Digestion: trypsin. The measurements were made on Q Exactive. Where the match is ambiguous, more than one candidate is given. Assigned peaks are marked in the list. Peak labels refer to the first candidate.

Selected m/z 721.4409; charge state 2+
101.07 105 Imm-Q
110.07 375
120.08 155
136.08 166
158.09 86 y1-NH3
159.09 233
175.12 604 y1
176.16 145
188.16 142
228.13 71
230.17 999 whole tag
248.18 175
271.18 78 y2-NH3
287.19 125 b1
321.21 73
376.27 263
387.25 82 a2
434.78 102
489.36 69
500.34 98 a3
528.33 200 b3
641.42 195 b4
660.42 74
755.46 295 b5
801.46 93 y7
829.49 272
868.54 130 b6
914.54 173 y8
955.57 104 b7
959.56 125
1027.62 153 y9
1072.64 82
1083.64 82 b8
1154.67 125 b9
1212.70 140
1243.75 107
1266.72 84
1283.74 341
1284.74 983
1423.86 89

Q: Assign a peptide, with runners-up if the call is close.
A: [+229.1629]-GQILNLSQALR (prob. 99%)

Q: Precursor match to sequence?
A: Referenced to the computed m/z of 721.4381, the error is +3.9 ppm.